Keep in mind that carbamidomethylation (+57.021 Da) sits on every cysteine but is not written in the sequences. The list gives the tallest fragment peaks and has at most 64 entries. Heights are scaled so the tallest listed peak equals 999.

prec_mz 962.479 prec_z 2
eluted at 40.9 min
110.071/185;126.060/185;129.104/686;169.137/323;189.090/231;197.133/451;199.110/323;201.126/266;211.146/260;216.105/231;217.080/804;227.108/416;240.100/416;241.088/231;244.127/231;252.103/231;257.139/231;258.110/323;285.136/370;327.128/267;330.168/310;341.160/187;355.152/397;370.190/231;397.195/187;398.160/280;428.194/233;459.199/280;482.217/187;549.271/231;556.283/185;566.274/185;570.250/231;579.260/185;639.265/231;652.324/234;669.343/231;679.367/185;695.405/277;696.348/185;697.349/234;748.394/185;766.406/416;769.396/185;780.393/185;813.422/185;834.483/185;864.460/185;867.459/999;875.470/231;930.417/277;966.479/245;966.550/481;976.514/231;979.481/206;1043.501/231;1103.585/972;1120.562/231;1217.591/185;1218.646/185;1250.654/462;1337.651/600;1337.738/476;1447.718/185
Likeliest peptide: SELEQSFHVTSLRDIY
Confidence: 99%
Modifications: none | Calculated mass: 1922.9374 Da | Bond coverage: 8 of 15 | Species: Oryctolagus cuniculus | Order taken from the database: S1-E2, E4-Q5, H8-V9, L12-Y16
Peak assignments: 110.071 imm. H | 189.090 a_2 | 217.080 b_2 | 330.168 b_3 | 549.271 y_4-NH3 | 570.250 b_5-NH3 | 669.343 y_11 2+ | 679.367 y_5 | 748.394 y_6-H2O | 766.406 y_6 | 867.459 y_7 | 1103.585 y_9 | 1250.654 y_10 | 1447.718 y_12-H2O

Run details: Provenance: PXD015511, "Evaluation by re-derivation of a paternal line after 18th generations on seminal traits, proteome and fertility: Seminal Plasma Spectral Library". The sample was taken from Oryctolagus cuniculus. Digestion of the proteins employed trypsin. Source instrument: TripleTOF 5600.